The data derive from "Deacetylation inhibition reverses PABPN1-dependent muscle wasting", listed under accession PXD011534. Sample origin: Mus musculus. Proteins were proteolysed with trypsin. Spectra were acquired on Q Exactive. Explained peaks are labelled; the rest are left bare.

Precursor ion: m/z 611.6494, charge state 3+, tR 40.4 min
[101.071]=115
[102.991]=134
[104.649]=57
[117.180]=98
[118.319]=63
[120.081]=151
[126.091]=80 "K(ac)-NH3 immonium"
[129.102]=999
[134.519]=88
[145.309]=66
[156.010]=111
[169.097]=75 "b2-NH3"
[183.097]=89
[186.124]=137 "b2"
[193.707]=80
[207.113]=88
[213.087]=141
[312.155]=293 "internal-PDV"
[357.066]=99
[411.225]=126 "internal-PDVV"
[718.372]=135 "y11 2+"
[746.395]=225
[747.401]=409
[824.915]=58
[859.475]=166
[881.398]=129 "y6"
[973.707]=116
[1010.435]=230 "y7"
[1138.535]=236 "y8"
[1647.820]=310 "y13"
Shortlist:
* GKPDVVVKEDEEYK[Acetyl]R [0.90]
Mods: acetylation on K14; Molecular formula: C80H129N21O28; Error: -2.8 ppm; Intensity explained: 34%; Bond coverage: 5 of 14; Protein: Acetyl-CoA acetyltransferase, mitochondrial (Acat1, Q8QZT1); Location: 241-255; Precursor neutral mass: 1831.926 Da